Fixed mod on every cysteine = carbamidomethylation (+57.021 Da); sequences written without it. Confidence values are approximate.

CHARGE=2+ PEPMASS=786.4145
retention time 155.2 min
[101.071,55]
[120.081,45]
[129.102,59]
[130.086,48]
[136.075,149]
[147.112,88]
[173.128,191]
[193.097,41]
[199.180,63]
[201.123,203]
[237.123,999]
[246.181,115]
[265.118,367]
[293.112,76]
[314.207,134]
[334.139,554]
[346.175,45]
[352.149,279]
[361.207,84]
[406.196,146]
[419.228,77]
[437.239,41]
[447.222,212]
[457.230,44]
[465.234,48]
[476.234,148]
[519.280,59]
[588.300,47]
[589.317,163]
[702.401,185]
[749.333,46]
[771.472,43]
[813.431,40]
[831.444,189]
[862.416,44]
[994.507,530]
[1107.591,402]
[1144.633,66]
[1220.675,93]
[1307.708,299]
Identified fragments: 147.112 [y1 +K], 246.181 [y2 +V], 361.207 [y3 +D], 476.234 [y4 +D], 589.317 [y5 +L], 702.401 [y6 +L], 831.444 [y7 +E], 994.507 [y8 +Y], 1107.591 [y9 +I], 1220.675 [y10 +I], 1307.708 [y11 +S], 265.118 [b2 +TY], 352.149 [b3 +S], 465.234 [b4 +I], 129.102 [y1-H2O], 130.086 [y1-NH3], 813.431 [y7-H2O], 334.139 [b3-H2O], 447.222 [b4-H2O], 237.123 [a2], 437.239 [a4], 173.128 [internal SI-CO], 201.123 [internal SI], 293.112 [internal YE], 314.207 [internal SII], 406.196 [internal IYE], 457.230 [internal LLDD], 519.280 [internal IIYE], 136.075 [imm. Y]
Candidate: TYSIIYELLDDVK - high, 99%
Modified residues: none; Formula: C73H114N14O24; Mass error: +0.9 ppm; Residues the ladder does not order: T1-Y2

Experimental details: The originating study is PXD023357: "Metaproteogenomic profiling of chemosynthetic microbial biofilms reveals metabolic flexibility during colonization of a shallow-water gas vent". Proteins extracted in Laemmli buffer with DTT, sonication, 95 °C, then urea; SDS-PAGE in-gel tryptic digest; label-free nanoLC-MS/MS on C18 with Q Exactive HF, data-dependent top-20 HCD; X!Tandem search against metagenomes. Sample details: organism: microbial mat metagenome (Epsilon- and Gammaproteobacteria); material: filamentous microbial biofilm; setting: shallow-water marine gas vent, about 3 m depth; extract: total protein, Laemmli buffer and urea, in-gel trypsin digest; method: label-free nanoLC-MS/MS, C18, Q Exactive HF, data-dependent acquisition. Proteolysis: trypsin.